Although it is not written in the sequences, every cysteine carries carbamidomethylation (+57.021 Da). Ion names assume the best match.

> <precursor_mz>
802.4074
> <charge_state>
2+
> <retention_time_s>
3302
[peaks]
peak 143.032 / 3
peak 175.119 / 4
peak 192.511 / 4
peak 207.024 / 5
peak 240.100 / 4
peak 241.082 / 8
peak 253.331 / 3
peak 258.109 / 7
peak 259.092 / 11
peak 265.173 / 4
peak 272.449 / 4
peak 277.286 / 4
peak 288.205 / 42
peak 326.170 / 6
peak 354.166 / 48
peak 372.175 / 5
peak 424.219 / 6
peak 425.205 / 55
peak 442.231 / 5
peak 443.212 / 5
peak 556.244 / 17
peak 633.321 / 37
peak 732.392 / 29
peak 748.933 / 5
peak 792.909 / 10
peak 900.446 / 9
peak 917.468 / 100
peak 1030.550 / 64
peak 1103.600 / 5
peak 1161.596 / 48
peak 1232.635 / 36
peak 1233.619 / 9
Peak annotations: 175.119: y1, 288.205: y2, 633.321: y5, 732.392: y6, 917.468: y8, 1030.550: y9, 1161.596: y10, 1232.635: y11, 259.092: b2, 372.175: b3, 443.212: b4, 900.446: y8-NH3, 241.082: b2-H2O, 354.166: b3-H2O, 425.205: b4-H2O, 556.244: b5-H2O
What it could be:
1. Q[Deamidated]ELAMLNAVTEDLR, probability 0.85
2. QELAMLNAVTEDLR with an M+1 precursor, probability 0.10
Either deamidation, or the instrument picked a heavier isotope.
Modified residues: deamidation on Q1
Theoretical neutral mass: 1602.7923 Da
Cleavages seen: 9 of 13
Protein match: Scavenger receptor class A member 5 (SCARA5, Q6ZMJ2)
Location: 275-288
Order not fixed by the main ion series: Q1-E2, N7-A8, T10-D12

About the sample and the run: Origin (species): Homo sapiens. Proteolysis: trypsin. How were the ions fragmented? By HCD.